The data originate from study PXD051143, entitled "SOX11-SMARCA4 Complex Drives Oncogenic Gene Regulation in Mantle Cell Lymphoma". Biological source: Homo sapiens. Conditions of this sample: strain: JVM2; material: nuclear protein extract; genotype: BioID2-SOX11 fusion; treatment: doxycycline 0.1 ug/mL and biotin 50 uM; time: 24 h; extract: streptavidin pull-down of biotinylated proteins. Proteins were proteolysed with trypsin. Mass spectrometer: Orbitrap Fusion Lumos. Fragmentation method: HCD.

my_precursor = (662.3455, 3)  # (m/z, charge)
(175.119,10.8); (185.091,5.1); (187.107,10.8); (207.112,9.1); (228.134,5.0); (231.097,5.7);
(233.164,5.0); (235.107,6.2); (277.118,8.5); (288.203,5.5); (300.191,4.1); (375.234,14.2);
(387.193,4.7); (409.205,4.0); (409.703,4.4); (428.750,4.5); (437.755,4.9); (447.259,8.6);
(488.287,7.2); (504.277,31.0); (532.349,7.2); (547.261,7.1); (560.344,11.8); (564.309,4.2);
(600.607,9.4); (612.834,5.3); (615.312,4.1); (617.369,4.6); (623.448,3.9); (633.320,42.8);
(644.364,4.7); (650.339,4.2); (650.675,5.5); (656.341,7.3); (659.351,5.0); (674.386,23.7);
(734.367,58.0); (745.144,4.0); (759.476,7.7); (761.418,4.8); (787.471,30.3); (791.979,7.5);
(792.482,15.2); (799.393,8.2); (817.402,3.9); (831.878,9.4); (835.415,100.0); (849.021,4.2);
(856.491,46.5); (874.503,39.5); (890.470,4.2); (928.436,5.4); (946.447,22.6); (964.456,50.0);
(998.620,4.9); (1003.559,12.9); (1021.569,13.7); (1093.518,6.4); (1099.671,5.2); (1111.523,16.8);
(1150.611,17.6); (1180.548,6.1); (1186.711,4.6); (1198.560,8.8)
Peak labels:
175.119 → y1 +R
288.203 → y2 +L
375.234 → y3 +S
504.277 → y4 +E
633.320 → y5 +E
734.367 → y6 +T
835.415 → y7 +T
964.456 → y8 +E
1111.523 → y9 +F
1198.560 → y10 +S
300.191 → b2 +K[+58.0055]L
447.259 → b3 +F
560.344 → b4 +I
617.369 → b5 +G
674.386 → b6 +G
787.471 → b7 +L
874.503 → b8 +S
437.755 → b8^2
1021.569 → b9 +F
1150.611 → b10 +E
615.312 → y5-H2O
817.402 → y7-H2O
409.205 → y7-H2O^2
946.447 → y8-H2O
1093.518 → y9-H2O
547.261 → y9-H2O^2
1180.548 → y10-H2O
856.491 → b8-H2O
428.750 → b8-H2O^2
1003.559 → b9-H2O
532.349 → a4
759.476 → a7
656.341 → parent-H2O^3
207.112 → internal SF-CO
228.134 → internal IGG
231.097 → internal ET
235.107 → internal SF
277.118 → internal FE
Top candidate: K[+58.0055]LFIGGLSFETTEESLR [likely]